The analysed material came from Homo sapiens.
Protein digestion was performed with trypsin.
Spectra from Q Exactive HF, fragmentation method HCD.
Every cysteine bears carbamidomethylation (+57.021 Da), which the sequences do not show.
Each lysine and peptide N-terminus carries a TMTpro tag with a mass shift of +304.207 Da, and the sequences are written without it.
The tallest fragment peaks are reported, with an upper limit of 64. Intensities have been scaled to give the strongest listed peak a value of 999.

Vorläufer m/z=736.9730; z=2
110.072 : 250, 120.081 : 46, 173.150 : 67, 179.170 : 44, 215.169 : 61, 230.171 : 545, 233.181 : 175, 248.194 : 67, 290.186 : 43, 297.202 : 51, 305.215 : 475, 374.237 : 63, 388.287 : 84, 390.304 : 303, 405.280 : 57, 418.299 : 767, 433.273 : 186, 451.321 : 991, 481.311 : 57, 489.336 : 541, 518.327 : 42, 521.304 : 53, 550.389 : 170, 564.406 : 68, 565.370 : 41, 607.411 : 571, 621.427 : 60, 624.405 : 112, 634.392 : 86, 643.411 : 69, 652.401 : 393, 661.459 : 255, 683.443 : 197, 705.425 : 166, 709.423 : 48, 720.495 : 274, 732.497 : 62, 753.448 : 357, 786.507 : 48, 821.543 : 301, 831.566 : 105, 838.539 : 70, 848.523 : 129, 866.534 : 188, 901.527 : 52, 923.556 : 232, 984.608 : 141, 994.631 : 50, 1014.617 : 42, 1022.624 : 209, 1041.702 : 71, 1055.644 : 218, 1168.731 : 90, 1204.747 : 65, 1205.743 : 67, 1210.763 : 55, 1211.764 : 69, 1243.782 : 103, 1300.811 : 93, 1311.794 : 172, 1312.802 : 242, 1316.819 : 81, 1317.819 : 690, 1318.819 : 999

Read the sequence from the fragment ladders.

The precursor m/z of 736.9730 at charge 2+ translates to a neutral mass of 1471.931 Da.

y series from the C-terminal end, starting value H2O + H+ (19.018):
y1 451.321: +432.303 = K(+304.21)
y2 550.389: +99.068 = V
y3 607.411: +57.022 = G
y4 720.495: +113.084 = L/I
y5 821.543: +101.048 = T
y6 984.608: +163.065 = Y
y7 1055.644: +71.036 = A
The gap from the last y ion to the whole peptide (MH+) is 417.29, which corresponds to L/I with the terminal +304.21

Reading the b ions from the N-terminus, with a proton (1.007) as the start:
b1 418.299: +417.292 = L/I with the terminal +304.21
b2 489.336: +71.037 = A
b3 652.401: +163.065 = Y
b4 753.448: +101.047 = T
b5 866.534: +113.086 = L/I
b6 923.556: +57.022 = G
b7 1022.624: +99.068 = V
What is left from the last b ion to MH+ less water: 432.30 = K(+304.21)

Match: LAYTLGVK, calculated mass 1471.926 Da. The ladders do not distinguish L from I.

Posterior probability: 0.99
Ions assigned:
tag ion	305.215
a1	390.304
b1	418.299
y1	451.321
b2	489.336
y2	550.389
y3	607.411
a3	624.405
b3-H2O	634.392
b3	652.401
y4	720.495
b4	753.448
y5	821.543
a5	838.539
b5-H2O	848.523
b5	866.534
b6	923.556
y6	984.608
a7	994.631
b7	1022.624
y7	1055.644